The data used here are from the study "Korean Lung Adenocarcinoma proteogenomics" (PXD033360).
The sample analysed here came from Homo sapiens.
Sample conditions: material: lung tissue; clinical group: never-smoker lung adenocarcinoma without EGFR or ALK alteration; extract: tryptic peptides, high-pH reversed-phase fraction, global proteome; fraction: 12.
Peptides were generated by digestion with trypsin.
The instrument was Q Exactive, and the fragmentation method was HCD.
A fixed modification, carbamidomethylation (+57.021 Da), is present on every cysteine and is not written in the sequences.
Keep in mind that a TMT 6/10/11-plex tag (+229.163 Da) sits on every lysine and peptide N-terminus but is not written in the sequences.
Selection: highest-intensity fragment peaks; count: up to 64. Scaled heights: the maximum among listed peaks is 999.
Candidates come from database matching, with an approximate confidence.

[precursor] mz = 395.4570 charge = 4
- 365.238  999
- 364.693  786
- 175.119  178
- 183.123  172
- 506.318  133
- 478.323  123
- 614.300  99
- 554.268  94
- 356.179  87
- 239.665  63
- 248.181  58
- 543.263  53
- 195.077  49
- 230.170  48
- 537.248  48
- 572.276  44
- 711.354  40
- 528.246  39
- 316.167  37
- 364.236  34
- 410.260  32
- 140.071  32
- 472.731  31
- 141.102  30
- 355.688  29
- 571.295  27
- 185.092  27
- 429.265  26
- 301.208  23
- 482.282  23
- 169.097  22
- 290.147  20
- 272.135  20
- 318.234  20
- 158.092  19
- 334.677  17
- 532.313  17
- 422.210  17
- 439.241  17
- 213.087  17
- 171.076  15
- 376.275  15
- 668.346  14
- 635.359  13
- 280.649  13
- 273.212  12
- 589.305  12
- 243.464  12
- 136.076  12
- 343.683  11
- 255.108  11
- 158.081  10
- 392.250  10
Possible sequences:
1) YIETDPANRDR, probability 99%
Elemental formula: C64[13C]4H108N19[15N]O23; Mass error: -0.7 ppm; Matched intensity: 80%; Backbone bonds with an ion: 8 of 10; Precursor neutral mass: 1577.799 Da; Residues the ladder does not order: Y1-I2, N8-R9
Explained peaks: {"imm. Y": 136.076, "int PA-CO": 141.102, "y1-NH3": 158.092, "int PA": 169.097, "y1": 175.119, "int DP-CO": 185.092, "int DP": 213.087, "whole tag": 230.170, "y6^3": 243.464, "y2-H2O": 272.135, "y4^2": 280.649, "y2": 290.147, "y5^2": 316.167, "y6-H2O^2": 355.688, "y6-NH3^2": 356.179, "y6^2": 364.693, "a1": 365.238, "y7^2": 422.210, "int PANR": 439.241, "y8^2": 472.731, "a2": 478.323, "b2": 506.318, "y9-H2O^2": 528.246, "y9^2": 537.248, "y4-NH3": 543.263, "int PANRD": 554.268, "y5-NH3": 614.300, "b3": 635.359, "y6-NH3": 711.354}